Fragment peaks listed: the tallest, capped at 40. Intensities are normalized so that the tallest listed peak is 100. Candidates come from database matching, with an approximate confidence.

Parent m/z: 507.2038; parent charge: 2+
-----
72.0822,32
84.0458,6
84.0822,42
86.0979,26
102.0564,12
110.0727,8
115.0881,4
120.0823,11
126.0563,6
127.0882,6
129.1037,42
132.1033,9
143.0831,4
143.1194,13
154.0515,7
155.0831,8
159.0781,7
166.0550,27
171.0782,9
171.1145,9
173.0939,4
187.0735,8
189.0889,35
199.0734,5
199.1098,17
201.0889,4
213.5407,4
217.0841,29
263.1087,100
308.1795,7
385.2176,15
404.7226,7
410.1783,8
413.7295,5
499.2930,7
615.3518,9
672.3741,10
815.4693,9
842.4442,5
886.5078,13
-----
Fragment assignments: y2 (263.1087), a2 (189.0889), b2 (217.0841), y1 (166.0550), y2-CH4SO (199.1098), imm(E) (102.0564), imm(F) (120.0823), y3 (410.1783), imm(E-H2O) (84.0458), b2-H2O (199.0734)
Leading candidate: SEESGNFPM[+15.9949]
Match probability: 99%
Other possibilities: none close
Modifications: oxidation on M9
Chemical formula: C41H60N10O18S
Mass error: +12.1 ppm
Explained intensity: 42%
Source protein: GAS2-like protein 3 (GAS2L3, Q86XJ1)
Position in protein: 97-105
Measured neutral mass: 1012.393 Da
Order not shown by the fragments: S1-E2, E3-N6

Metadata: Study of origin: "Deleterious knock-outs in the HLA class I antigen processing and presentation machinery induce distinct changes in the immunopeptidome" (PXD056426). The sample was taken from Homo sapiens. Sample details: strain: HAP1; material: cultured cells; extract: HLA class I immunopeptides (W6/32 immunoprecipitation). The peptides went into the measurement without being digested by a protease. Data were collected with HCD fragmentation on Q Exactive HF.